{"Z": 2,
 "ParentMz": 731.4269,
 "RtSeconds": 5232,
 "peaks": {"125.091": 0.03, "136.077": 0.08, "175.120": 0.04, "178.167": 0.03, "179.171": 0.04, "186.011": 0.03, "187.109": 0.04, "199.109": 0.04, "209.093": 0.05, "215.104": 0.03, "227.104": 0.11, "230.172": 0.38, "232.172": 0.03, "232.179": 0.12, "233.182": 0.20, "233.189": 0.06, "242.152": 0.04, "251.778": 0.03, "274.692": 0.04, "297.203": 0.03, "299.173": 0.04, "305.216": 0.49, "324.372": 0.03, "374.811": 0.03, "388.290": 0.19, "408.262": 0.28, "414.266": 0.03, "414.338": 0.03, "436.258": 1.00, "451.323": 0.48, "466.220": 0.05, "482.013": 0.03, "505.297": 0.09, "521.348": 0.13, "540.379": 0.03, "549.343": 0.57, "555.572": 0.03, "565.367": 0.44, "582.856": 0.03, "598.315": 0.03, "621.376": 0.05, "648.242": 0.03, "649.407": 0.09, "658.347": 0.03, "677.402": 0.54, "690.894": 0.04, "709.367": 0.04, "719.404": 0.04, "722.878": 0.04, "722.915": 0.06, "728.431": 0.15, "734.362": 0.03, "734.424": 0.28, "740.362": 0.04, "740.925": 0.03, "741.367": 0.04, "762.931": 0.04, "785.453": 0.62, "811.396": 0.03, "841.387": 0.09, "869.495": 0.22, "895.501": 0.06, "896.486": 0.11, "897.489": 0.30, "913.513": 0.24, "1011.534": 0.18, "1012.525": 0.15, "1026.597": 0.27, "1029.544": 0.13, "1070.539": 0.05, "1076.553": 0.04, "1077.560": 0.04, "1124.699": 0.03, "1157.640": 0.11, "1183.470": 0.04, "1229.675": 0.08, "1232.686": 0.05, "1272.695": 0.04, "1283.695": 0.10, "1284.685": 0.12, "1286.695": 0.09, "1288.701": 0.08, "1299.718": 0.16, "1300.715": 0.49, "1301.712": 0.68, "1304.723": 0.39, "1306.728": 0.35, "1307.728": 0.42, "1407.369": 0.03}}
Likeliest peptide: [TMTpro]-MLQGYNK[TMTpro]
Est. probability: 0.99
Mods: a TMTpro tag on the N-terminus and a TMTpro tag on K7
Mass error: +5.9 ppm
Observed mass: 1460.839 Da
Fragment ions: {"y1+": 451.323, "y2+": 565.367, "y3+": 728.431, "y4+": 785.453, "y5+": 913.513, "y6+": 1026.597, "b1+": 436.258, "b2+": 549.343, "b3+": 677.402, "b4+": 734.424, "b5+": 897.489, "b6+": 1011.534, "y5-NH3+": 896.486, "a1+": 408.262, "a2+": 521.348, "a3+": 649.407, "a5+": 869.495, "parent-NH3++": 722.915, "int. LQ": 242.152, "int. LQG": 299.173, "Imm-Y": 136.077, "tag ion": 305.216}

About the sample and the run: The material is from Mus musculus. The sample: run type: fraction series; material: hippocampus; fraction: 14. Proteins were subjected to digestion with trypsin. Acquisition details: instrument Orbitrap Exploris 480, fragmentation HCD.